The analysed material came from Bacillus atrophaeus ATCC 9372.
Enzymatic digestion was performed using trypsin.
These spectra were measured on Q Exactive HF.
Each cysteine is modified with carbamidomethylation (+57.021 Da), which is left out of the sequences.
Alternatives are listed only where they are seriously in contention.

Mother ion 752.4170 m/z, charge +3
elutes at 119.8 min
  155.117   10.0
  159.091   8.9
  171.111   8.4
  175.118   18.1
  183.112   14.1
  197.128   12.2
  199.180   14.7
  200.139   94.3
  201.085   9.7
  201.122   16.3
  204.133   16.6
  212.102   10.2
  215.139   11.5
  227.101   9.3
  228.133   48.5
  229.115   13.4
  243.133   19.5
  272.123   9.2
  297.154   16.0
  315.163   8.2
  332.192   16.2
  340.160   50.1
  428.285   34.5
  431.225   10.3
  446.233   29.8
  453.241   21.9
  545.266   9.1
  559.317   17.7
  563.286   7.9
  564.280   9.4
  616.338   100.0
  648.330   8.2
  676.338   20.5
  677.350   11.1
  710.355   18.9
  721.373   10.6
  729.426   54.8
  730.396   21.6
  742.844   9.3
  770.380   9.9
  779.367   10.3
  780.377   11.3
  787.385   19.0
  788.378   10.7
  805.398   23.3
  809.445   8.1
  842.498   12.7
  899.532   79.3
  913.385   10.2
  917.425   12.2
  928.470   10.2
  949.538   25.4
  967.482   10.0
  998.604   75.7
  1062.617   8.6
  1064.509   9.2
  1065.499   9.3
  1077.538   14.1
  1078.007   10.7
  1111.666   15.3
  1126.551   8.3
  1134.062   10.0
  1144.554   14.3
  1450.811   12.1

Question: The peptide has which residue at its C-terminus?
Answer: K, that is, lysine.

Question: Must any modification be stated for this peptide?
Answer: None.

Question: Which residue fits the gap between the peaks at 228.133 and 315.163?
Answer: The match is serine (S): gap 87.030, residue mass 87.032.

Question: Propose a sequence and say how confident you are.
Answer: NISFTLEPNQIVGLIGLNGAGK [99%]

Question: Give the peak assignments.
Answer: 171.111: GL internal | 183.112: IS-H2O internal | 197.128: TL-H2O internal | 200.139: a(2) | 201.122: IS internal | 204.133: y(2) | 212.102: PN internal | 215.139: TL internal | 227.101: EP internal | 228.133: b(2) | 243.133: LE internal | 297.154: b(3)-H2O | 315.163: b(3) | 332.192: y(4) | 340.160: PNQ internal | 446.233: y(5) | 453.241: PNQI internal | 545.266: b(5)-H2O | 559.317: y(6) | 563.286: b(5) | 616.338: y(7) | 729.426: y(8) | 787.385: b(7)-H2O | 788.378: b(7)-NH3 | 805.398: b(7) | 842.498: y(9) | 899.532: y(10) | 998.604: y(11) | 1111.666: y(12) | 1126.551: b(10)-H2O | 1144.554: b(10) | 1450.811: y(15)

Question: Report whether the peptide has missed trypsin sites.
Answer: No missed sites.

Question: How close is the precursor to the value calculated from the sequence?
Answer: The calculated m/z is 752.4180, so the error is -1.3 ppm.